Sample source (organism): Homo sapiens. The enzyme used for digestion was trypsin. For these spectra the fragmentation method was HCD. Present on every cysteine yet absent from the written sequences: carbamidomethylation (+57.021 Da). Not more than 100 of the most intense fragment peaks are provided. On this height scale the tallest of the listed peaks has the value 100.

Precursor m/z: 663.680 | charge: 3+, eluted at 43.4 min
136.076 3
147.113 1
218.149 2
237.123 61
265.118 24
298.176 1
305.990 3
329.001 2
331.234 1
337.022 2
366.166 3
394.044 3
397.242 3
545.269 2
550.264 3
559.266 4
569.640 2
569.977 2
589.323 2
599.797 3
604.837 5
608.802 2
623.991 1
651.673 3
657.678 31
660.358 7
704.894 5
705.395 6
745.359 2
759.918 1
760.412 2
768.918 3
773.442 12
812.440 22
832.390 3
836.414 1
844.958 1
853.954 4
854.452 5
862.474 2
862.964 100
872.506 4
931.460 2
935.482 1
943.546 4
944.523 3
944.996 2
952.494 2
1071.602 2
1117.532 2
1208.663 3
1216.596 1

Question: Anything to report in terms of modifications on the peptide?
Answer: Yes, it carries deamidation on Q15.

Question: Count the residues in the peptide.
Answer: 18 amino acid residues.

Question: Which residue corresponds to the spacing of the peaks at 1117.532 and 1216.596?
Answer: A residue mass of 99.068, that of valine (V), matches the observed gap of 99.064.

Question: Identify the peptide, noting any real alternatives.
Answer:
  TYTSQSIHQAVIAEQ[Deamidated]LAK (prob. 0.99)

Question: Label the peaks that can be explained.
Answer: imm. Y = 136.076, y1 = 147.113, y2 = 218.149, a2 = 237.123, b2 = 265.118, y3 = 331.234, b3 = 366.166, b10-H2O++ = 550.264, b10++ = 559.266, y5 = 589.323, b11-H2O++ = 599.797, y11++ = 604.837, b11++ = 608.802, p-H2O+++ = 657.678, y6 = 660.358, y13++ = 704.894, y13++ isotope = 705.395, y14-H2O++ = 759.918, y14-NH3++ = 760.412, y14++ = 768.918, y7 = 773.442, y15++ = 812.440, y16-H2O++ = 853.954, y16-NH3++ = 854.452, y16++ = 862.964, y8 = 872.506, y17-H2O++ = 935.482, y9 = 943.546, y10 = 1071.602, b10 = 1117.532, y11 = 1208.663, b11 = 1216.596

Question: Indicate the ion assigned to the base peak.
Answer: The ion y16++ gives the peak at m/z 862.964; it corresponds to the last 16 residues (TSQSIHQAVIAEQLAK), charge 2+.